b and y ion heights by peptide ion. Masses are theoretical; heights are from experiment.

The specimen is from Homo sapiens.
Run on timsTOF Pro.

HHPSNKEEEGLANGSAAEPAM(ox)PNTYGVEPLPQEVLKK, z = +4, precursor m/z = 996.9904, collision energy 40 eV
275.125	55	b2
275.208	50	y2
421.261	42	y7++
629.794	68	b11++
722.334	69	b13++
829.880	100	b16++
830.390	85	b7
841.514	66	y7
929.919	81	b18++
1051.651	33	y9
1064.061	72	y19++
1164.101	50	y21++

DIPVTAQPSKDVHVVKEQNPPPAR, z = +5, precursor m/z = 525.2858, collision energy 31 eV
326.171	39	b3
326.182	66	y6++
343.209	49	y3
440.262	91	y4
454.733	70	y8++
537.314	100	y5
568.315	43	y10++
597.324	51	b6
651.357	48	y6
779.416	39	y7
857.978	24	b16++
908.458	59	y8
909.468	19	b9
1036.553	14	y9
1049.064	6	y19++
1135.622	43	y10

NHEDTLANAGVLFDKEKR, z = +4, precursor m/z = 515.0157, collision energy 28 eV
252.109	82	b2
303.214	64	y2
338.193	58	y5++
381.152	63	b3
411.727	69	y6++
432.257	67	y3
468.269	100	y7++
496.179	70	b4
517.803	46	y8++
546.314	97	y9++
560.352	15	y4
581.833	67	y10++
597.226	50	b5
638.854	69	y11++
674.373	52	y12++
675.378	68	y5
710.310	42	b6
781.348	30	b7
822.447	87	y6
895.390	30	b8
935.531	57	y7
1034.599	7	y8
1091.621	62	y9

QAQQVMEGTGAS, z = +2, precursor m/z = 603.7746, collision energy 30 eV
200.103	58	b2
328.162	49	b3
456.220	100	b4
521.220	38	y6
555.289	45	b5
652.261	48	y7
686.329	25	b6
751.329	27	y8
815.372	36	b7
872.393	13	b8
973.441	31	b9
1007.446	71	y10
1030.462	34	b10
1101.499	31	b11

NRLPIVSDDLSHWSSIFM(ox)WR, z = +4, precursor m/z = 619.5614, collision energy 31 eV
361.198	65	y2
384.235	88	b3
594.372	31	b5
633.298	90	y9++
655.302	49	y4
693.441	38	b6
810.910	18	b14++
855.418	46	y6
891.899	100	y14++
895.500	39	b8
941.433	75	y15++
942.450	36	y7

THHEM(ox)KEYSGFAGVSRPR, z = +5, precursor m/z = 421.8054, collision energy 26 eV
239.114	84	b2
272.172	41	y2
307.690	74	y5++
326.629	70	b5++
336.201	48	y6++
371.720	77	y7++
376.173	27	b3
390.677	48	b6++
445.254	75	y8++
473.764	66	y9++
515.305	32	y4
517.281	100	y10++
536.729	15	b8++
652.251	33	b5
671.395	52	y6
727.381	42	y13++
742.432	12	y7
946.522	37	y9

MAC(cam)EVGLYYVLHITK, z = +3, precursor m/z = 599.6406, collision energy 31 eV
306.197	100	y5++
361.245	26	y3
363.116	35	b3
498.303	42	y4
518.795	37	y8++
591.227	68	b5
611.388	74	y5
648.248	10	b6
710.456	28	y6
761.332	23	b7
873.519	39	y7
1036.583	16	y8
1149.667	8	y9
1206.688	19	y10
1305.757	10	y11

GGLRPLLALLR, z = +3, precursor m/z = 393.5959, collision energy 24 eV
288.203	53	y2
384.235	65	b4
401.287	67	y3
472.324	94	y4
476.327	48	y8++
481.288	38	b5
532.869	75	y9++
585.408	55	y5
594.372	100	b6
698.492	38	y6
707.456	46	b7
795.545	20	y7